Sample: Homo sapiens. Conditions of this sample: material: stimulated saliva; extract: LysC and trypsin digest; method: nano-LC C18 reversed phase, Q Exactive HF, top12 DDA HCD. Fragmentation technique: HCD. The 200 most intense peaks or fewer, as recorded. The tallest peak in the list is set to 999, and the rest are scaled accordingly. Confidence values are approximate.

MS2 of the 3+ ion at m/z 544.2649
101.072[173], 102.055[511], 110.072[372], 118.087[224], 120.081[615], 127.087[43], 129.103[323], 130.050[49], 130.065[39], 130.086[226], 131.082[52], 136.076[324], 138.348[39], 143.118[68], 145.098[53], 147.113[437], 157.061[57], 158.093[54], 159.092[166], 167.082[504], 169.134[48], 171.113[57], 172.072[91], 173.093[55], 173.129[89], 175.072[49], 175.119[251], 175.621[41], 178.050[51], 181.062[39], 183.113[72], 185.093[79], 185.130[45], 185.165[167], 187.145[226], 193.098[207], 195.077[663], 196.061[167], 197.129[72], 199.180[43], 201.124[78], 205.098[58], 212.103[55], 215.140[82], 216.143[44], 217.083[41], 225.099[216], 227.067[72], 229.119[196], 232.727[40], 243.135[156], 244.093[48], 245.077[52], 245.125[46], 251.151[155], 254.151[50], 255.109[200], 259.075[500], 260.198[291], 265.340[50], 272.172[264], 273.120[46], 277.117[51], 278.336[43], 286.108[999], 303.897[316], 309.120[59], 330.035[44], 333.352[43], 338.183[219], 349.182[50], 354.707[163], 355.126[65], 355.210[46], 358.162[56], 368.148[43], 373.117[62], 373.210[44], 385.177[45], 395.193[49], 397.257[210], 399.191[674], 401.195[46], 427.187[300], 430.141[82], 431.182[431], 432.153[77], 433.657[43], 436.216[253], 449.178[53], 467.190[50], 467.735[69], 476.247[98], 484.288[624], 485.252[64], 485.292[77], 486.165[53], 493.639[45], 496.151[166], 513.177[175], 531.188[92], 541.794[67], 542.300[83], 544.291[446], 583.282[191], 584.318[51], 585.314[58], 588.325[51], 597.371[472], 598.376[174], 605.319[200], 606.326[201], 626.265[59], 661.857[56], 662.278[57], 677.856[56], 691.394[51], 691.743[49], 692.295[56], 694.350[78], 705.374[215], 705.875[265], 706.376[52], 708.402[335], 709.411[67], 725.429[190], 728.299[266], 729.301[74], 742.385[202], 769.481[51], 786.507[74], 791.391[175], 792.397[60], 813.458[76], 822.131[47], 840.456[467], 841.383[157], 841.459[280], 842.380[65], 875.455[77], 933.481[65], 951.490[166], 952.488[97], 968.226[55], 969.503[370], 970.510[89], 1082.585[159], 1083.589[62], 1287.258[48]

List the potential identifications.
#1 EM[+15.9949]NGTLEDQLSHLK	high

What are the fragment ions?
immonium Q at 101.072; a1 at 102.055; immonium H at 110.072; y1-H2O at 129.103; y1-NH3 at 130.086; y1 at 147.113; NGT-H2O internal at 255.109; b2-H2O at 259.075; y2 at 260.198; NGT internal at 273.120; LSH internal at 338.183; y6-NH3^2+ at 354.707; y6-NH3^2+ isotope at 355.210; LED internal at 358.162; b3-H2O at 373.117; y3 at 397.257; b4-H2O at 430.141; y8-H2O^2+ at 476.247; y4 at 484.288; y8^2+ at 485.252; y4 isotope at 485.292; b5-H2O at 531.188; y9^2+ at 541.794; y9^2+ isotope at 542.300; y5 at 597.371; y5 isotope at 598.376; b6 at 662.278; y12^2+ at 677.856; y6-NH3 at 708.402; y6-NH3 isotope at 709.411; y6 at 725.429; y7 at 840.456; y7 isotope at 841.459; y8-H2O at 951.490; y8-H2O isotope at 952.488; y8 at 969.503; y8 isotope at 970.510; y9 at 1082.585; y9 isotope at 1083.589

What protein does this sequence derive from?
Alpha-actinin-4 (ACTN4, O43707), residues 678 to 691.